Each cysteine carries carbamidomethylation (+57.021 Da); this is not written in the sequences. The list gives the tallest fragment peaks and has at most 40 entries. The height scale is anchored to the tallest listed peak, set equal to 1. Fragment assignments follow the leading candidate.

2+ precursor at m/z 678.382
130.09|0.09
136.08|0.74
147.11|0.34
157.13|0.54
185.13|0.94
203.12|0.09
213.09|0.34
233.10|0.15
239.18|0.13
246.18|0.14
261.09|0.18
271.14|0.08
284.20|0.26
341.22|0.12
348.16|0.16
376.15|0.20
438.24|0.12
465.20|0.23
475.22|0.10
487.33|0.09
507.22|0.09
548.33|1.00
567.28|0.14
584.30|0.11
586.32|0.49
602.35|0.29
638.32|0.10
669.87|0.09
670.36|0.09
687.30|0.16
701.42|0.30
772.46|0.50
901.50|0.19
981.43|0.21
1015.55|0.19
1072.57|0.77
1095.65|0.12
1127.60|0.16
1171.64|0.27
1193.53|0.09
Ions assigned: 147.11 [y1 +K], 246.18 [y2 +V], 487.33 [y4 +QL], 602.35 [y5 +D], 701.42 [y6 +V], 772.46 [y7 +A], 901.50 [y8 +E], 1015.55 [y9 +N], 1072.57 [y10 +G], 1171.64 [y11 +V], 586.32 [y11++], 185.13 [b2 +AL], 284.20 [b3 +V], 341.22 [b4 +G], 584.30 [b6 +NE], 130.09 [y1-NH3], 438.24 [b5-NH3], 567.28 [b6-NH3], 638.32 [b7-NH3], 157.13 [a2], 669.87 [p-NH3++], 271.14 [internal VGN]
Best match: ALVGNEAVDQLVK
Conf.: 99%
Alternative assignments: none found
Theoretical neutral mass: 1354.7456 Da; Intensity explained: 59%; Cleavages seen: 10 of 12; Stretches of unproven order: A1-L2, Q10-L11

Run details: The origin of the sample is Homo sapiens. Fragmentation method: HCD.